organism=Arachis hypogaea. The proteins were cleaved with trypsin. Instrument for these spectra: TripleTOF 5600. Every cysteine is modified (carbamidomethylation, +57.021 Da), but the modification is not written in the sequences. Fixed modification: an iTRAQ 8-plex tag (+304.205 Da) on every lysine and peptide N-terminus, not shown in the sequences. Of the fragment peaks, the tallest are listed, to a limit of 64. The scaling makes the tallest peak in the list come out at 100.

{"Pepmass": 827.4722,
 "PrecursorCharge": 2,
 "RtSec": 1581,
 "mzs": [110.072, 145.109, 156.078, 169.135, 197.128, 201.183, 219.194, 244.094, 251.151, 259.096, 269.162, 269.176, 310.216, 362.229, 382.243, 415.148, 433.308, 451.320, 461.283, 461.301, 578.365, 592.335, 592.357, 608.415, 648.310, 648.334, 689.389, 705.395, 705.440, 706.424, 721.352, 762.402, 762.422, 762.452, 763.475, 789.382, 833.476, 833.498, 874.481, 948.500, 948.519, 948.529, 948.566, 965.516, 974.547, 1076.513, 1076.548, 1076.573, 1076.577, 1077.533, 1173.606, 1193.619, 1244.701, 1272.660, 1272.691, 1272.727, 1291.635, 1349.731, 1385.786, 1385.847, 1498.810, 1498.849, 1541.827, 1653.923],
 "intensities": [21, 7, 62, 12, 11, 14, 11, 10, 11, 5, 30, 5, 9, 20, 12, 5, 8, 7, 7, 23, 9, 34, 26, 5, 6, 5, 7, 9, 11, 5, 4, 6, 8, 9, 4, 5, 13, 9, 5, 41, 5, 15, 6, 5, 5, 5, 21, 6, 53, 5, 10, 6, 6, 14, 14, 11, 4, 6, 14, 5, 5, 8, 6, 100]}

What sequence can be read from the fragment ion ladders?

The neutral mass of the precursor (m/z 827.4722, 2+) is 1652.930 Da.

The y-ion series, read from the C-terminus, with a start of 19.018 (water plus a proton):
y1 156.078: +137.060 = H
y2 269.162: +113.084 = L/I
y3 382.243: +113.081 = L/I
y5 578.365: +196.122 = tentatively P + V, order unknown
y6 706.424: +128.059 = Q
y ion 1193.619: +487.195 = an unread stretch
MH+ minus the last y ion: 460.32 = possibly R, after taking off the terminal +304.21

b ions read from the N-terminal end; the starting point is a proton (1.007):
b1 362.229: +361.222 = G with the terminal +304.21
b2 461.301: +99.072 = V
b3 592.335: +131.034 = M
b5 762.452: +170.117 = tentatively A + V, or G + L/I, order unknown
b6 833.476: +71.024 = A
b7 948.519: +115.043 = D
b8 1076.573: +128.054 = Q
b9 1173.606: +97.033 = P
b10 1272.691: +99.085 = V
b11 1385.786: +113.095 = L/I
Beyond the last b ion, up to the whole peptide (MH+, less water): 250.14 = tentatively H + L/I, order unknown

Putting the steps together: GVM<170.117>ADQPVLLH. This is not a full sequence. Leu and Ile weigh the same, so both are written L.

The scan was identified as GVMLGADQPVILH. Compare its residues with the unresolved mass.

170.117 Da is LG, whose residues add up to 170.106.
Its calculated mass is 1652.923 Da, and the precursor gives 1652.930.

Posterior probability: 0.99
Explained peaks: {"H immonium": 110.07, "y1": 156.08, "internal GAD": 244.09, "y2-H2O": 251.15, "y2": 269.16, "b1": 362.23, "y3": 382.24, "a2": 433.31, "b2": 461.30, "y5": 578.37, "b3": 592.34, "y6-NH3": 689.39, "b4": 705.44, "y6": 706.42, "b5": 762.45, "b6": 833.48, "y8-H2O": 874.48, "b7": 948.52, "b8": 1076.57, "b9": 1173.61, "y11": 1193.62, "a10": 1244.70, "b10": 1272.69, "b11": 1385.79, "b12": 1498.85, "p": 1653.92}